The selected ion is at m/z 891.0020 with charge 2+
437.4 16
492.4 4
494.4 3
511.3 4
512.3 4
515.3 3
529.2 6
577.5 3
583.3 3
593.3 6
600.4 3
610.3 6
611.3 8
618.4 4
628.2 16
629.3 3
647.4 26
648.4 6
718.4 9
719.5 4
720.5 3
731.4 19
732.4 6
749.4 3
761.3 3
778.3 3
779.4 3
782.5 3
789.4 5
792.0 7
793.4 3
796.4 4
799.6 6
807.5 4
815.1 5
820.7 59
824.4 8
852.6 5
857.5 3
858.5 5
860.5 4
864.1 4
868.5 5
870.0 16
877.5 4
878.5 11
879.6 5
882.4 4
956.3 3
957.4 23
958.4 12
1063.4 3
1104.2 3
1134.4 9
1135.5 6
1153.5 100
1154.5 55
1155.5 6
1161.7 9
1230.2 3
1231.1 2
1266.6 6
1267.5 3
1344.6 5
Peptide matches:
1. VVSNDLPVAPAAPLPALH: firm
Modifications: none; Elemental formula: C82H133N21O23; Error: +0.6 ppm; Share of listed intensity explained: 60%; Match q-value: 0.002; From protein: Cuticle protein (BEMITA_LOCUS7660, A0A9P0F4L8); Protein's organism: Bemisia tabaci; Observed mass: 1779.989 Da; Termini: one end was not made by the enzyme; Order not fixed by the main ion series: V1-D5, P7-V8, A9-P10, P13-L14, P15-H18
Fragment matches:
- 1153.5: y12
- 1154.5: y12 M+1
- 647.4: y6
- 957.4: y10
- 437.4: y4
- 628.2: b6
- 958.4: y10 M+1
- 878.5: b9-NH3
- 718.4: y7
- 1134.4: b12
- 611.3: b6-NH3
- 824.4: b8
- 648.4: y6 M+1
- 1266.6: y13
- 610.3: b6-H2O
- 1135.5: b12 M+1
- 879.6: b9-NH3 M+1
- 1344.6: b14
- 789.4: y8
- 877.5: b9-H2O
- 719.5: y7 M+1
- 796.4: a8
- 1267.5: y13 M+1
- 1063.4: b11
- 600.4: a6
- 515.3: b5

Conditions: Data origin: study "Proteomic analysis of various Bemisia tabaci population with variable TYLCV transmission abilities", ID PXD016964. The sample was sourced from Bemisia tabaci. Sample details: material: whole adult insects; medium: cotton seedlings. Proteolysis: trypsin. The data come from LTQ Orbitrap Velos. MS2 resolution: low (0.5 m/z tolerance).